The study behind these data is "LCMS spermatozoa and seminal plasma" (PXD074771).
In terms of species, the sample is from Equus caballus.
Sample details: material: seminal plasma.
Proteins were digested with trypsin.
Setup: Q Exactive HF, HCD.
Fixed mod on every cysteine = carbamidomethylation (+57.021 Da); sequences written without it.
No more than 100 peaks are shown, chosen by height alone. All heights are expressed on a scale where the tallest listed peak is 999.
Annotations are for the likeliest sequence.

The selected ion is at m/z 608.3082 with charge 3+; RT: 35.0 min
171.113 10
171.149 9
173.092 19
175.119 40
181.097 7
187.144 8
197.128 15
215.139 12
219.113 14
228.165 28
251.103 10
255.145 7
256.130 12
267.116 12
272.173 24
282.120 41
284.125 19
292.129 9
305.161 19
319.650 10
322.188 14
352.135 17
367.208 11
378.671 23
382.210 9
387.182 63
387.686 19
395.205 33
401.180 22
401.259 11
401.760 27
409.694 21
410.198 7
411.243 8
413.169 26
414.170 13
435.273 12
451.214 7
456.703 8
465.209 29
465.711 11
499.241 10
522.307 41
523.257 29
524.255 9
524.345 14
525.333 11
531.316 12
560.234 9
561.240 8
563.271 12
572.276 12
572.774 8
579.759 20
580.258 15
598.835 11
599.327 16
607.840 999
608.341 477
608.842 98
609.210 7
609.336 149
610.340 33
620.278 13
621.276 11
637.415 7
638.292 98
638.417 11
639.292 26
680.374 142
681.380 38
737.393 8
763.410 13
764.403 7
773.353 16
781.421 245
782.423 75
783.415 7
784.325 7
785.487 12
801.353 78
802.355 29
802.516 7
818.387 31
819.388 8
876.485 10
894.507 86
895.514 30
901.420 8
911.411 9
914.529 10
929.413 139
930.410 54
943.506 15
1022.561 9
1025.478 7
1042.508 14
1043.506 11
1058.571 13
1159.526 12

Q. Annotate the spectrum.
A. [(175.119, "y(1)+ +R"), (322.188, "y(2)+ +F"), (435.273, "y(3)+ +I"), (522.307, "y(4)+ +S"), (680.374, "y(6)+ +AS"), (781.421, "y(7)+ +T"), (894.507, "y(8)+ +I"), (1022.561, "y(9)+ +Q"), (282.120, "b(3)+ +SGH"), (395.205, "b(4)+ +I"), (638.292, "b(6)+ +QD"), (319.650, "b(6)++"), (801.353, "b(7)+ +Y"), (401.180, "b(7)++"), (929.413, "b(8)+ +Q"), (465.209, "b(8)++"), (572.276, "b(10)++ +IT"), (305.161, "y(2)-NH3+"), (763.410, "y(7)-H2O+"), (382.210, "y(7)-H2O++"), (620.278, "b(6)-H2O+"), (784.325, "b(7)-NH3+"), (1025.478, "b(9)-NH3+"), (563.271, "b(10)-H2O++"), (367.208, "a(4)+"), (901.420, "a(8)+"), (173.092, "internal TA"), (187.144, "internal IT-CO"), (197.128, "internal IT-H2O"), (215.139, "internal IT"), (292.129, "internal YQ"), (465.711, "b(8)++ isotope"), (572.774, "b(10)++ isotope"), (639.292, "b(6)+ isotope"), (681.380, "y(6)+ isotope"), (782.423, "y(7)+ isotope"), (802.355, "b(7)+ isotope"), (895.514, "y(8)+ isotope"), (930.410, "b(8)+ isotope")]

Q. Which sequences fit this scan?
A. SGHIQDYQITASSIFR
Match probability: 0.99